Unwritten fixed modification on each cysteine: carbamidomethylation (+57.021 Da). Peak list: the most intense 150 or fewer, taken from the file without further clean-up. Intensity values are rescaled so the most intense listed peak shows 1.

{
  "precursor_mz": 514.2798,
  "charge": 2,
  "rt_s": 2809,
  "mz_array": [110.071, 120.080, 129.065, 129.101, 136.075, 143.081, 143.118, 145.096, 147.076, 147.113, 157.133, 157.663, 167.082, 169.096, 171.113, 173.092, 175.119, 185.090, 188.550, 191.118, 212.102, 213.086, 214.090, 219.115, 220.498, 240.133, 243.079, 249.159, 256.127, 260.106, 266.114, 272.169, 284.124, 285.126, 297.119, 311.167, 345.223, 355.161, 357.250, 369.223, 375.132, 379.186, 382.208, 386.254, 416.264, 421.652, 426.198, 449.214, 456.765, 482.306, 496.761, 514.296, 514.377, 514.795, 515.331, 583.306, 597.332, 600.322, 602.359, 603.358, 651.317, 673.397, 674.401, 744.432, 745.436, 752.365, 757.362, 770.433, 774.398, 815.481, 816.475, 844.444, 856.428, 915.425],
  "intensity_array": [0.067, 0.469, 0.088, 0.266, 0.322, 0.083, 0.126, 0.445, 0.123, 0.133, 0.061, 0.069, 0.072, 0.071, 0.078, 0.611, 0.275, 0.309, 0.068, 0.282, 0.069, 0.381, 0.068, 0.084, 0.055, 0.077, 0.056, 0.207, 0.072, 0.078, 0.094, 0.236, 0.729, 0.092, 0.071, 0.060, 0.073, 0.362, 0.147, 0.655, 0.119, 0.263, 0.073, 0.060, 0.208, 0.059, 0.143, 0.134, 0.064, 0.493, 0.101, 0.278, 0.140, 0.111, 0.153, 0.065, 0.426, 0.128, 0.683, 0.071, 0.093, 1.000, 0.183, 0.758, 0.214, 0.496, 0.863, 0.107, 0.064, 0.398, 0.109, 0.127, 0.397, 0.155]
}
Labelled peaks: 175.119 (y1 +R), 345.223 (y3 +AV), 416.264 (y4 +A), 602.359 (y6 +SV), 673.397 (y7 +A), 744.432 (y8 +A), 456.765 (y10^2+ +PA), 213.086 (b2 +DP), 284.124 (b3 +A), 355.161 (b4 +A), 426.198 (b5 +A), 266.114 (b3-H2O), 185.090 (a2), 256.127 (a3), 240.133 (internal PAA), 214.090 (b2 iso1), 285.126 (b3 iso1), 603.358 (y6 iso1), 674.401 (y7 iso1), 745.436 (y8 iso1)
Proposed peptides: {"DPAAASVAAVR": 0.99}
Modified residues: none; Elemental formula: C43H74N14O15; Theoretical neutral mass: 1026.5458 Da; Observed mass: 1026.545 Da; Residues the ladder does not order: S6-V7, A9-V10
Probable co-eluting peptide: TAVCDIPPR [z=2] - 173.092 (b2), 272.169 (y2), 369.223 (y3), 482.306 (y4), 597.332 (y5), 757.362 (y6), 856.428 (y7)

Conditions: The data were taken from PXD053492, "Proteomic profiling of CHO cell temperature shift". The analysed material came from Cricetulus griseus. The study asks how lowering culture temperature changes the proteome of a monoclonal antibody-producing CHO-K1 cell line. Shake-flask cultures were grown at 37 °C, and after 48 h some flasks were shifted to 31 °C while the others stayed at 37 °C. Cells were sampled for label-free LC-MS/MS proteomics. Recorded for this sample: strain: CHO-K1 (monoclonal antibody producing); material: cells; medium: SFM-II; treatment: temperature shift to 31 °C. The sample was digested using trypsin. Fragmentation by HCD; spectra measured on Orbitrap Eclipse.